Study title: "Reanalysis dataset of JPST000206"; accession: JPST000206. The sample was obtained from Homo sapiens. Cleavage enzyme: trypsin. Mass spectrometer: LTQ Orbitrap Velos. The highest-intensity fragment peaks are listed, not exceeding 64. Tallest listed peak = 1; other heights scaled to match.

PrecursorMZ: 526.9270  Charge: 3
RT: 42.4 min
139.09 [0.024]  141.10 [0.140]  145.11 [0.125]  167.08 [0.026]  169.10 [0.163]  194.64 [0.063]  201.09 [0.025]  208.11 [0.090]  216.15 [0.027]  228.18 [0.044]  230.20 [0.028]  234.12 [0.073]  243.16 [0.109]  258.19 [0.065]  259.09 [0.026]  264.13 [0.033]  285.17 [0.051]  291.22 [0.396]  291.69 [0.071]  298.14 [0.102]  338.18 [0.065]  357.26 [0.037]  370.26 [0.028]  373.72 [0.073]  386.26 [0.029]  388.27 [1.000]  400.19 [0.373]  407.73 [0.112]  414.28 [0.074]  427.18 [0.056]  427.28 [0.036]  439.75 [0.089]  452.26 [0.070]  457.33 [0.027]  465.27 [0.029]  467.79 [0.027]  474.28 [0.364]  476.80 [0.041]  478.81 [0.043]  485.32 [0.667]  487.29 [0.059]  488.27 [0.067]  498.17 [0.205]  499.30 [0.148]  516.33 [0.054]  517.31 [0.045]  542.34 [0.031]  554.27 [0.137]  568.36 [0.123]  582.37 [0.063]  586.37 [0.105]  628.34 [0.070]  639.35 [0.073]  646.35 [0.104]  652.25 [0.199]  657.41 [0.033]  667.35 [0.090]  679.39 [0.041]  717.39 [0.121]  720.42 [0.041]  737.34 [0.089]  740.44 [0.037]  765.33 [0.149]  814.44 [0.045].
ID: [iTRAQ4plex]-AS[Phospho]DPGLPAEEPK[iTRAQ4plex] (confidence 99%)
PTMs: an iTRAQ 4-plex tag on the N-terminus, phosphorylation on S2 and an iTRAQ 4-plex tag on K12
Formula: C60[13C]6H108N15[15N]2O25P
Matched intensity: 58%
Backbone bonds with an ion: 9 of 11
Fragment annotation: 291.22 y1; 388.27 y2; 194.64 y2^2; 517.31 y3; 646.35 y4; 717.39 y5; 814.44 y6; 407.73 y6^2; 216.15 b1; 498.17 b3; 652.25 b5; 765.33 b6; 370.26 y2-H2O; 499.30 y3-H2O; 628.34 y4-H2O; 285.17 b2-H3PO4; 400.19 b3-H3PO4; 554.27 b5-H3PO4; 667.35 b6-H3PO4; 737.34 a6; 141.10 int(PA-CO); 169.10 int(PA); 201.09 int(AE); 259.09 int(EE); 298.14 int(PAE); 427.18 int(PAEE); 145.11 tag ion